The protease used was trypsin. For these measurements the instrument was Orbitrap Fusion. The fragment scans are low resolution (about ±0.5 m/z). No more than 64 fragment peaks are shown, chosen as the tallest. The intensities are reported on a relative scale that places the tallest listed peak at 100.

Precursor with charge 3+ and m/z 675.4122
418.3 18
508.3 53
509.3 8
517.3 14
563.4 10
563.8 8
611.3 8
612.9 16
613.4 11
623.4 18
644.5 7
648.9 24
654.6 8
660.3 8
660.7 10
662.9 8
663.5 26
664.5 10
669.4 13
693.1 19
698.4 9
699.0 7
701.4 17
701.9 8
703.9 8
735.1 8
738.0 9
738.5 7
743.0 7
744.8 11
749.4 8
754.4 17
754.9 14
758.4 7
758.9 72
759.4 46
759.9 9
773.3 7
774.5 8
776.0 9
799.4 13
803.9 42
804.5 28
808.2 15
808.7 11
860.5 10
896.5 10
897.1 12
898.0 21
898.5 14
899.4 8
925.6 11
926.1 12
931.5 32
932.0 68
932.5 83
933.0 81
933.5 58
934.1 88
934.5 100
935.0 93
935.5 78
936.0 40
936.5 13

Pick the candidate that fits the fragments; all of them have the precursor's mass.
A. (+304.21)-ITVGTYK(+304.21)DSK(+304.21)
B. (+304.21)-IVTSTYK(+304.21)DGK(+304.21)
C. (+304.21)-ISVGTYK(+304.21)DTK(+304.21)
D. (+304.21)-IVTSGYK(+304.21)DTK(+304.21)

B = (+304.21)-IVTSTYK(+304.21)DGK(+304.21). How many b and y ions match? 4 for A, 10 for B, 3 for C and 7 for D.

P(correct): 99%
Annotation: {"508.3": "y2 +GK(+304.21)", "623.4": "y3 +D", "660.7": "y6 2+ +TYK(+304.21)", "703.9": "y7 2+ +S", "754.4": "y8 2+ +T", "803.9": "y9 2+ +V", "418.3": "b1 +(+304.21)-I", "517.3": "b2 +V", "701.4": "b7 2+", "758.9": "b8 2+ +D", "509.3": "y2 M+1"}